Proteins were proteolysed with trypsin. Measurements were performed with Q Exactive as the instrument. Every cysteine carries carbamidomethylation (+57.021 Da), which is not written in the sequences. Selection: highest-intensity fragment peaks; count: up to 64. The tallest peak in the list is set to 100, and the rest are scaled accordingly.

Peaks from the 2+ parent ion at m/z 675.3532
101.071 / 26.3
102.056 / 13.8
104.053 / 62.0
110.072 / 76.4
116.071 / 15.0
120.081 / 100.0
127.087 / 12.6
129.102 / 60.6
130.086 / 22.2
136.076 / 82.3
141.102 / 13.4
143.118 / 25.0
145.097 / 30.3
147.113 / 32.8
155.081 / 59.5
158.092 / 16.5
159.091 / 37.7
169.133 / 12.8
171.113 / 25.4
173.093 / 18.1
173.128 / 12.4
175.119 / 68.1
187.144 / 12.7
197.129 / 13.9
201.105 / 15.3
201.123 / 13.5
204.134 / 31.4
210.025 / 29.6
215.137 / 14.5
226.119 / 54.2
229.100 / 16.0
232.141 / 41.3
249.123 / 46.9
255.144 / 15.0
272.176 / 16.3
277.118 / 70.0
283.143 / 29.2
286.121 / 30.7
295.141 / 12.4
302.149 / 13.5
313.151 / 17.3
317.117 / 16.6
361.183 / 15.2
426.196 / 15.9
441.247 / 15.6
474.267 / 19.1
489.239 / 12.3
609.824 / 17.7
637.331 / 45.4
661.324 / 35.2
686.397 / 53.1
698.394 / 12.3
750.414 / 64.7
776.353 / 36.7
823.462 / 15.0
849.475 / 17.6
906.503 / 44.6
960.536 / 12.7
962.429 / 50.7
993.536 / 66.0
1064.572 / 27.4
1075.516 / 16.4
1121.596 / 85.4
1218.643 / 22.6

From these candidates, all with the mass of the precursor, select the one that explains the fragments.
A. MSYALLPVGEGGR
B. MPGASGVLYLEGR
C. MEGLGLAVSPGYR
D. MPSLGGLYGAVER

Select B (MPGASGVLYLEGR). Matches among the b and y ions: 4 for A, 15 for B, 3 for C and 6 for D.

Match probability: 0.90
Peak annotations: 102.056 (imm(E)), 104.053 (imm(M)), 136.076 (imm(Y)), 158.092 (y1-NH3), 175.119 (y1), 201.105 (a2), 226.119 (internal PGA), 229.100 (b2), 232.141 (y2), 286.121 (b3), 313.151 (internal PGAS), 361.183 (y3), 474.267 (y4), 609.824 (y12++), 637.331 (y5), 750.414 (y6), 849.475 (y7), 906.503 (y8), 993.536 (y9), 1064.572 (y10), 1121.596 (y11), 1218.643 (y12)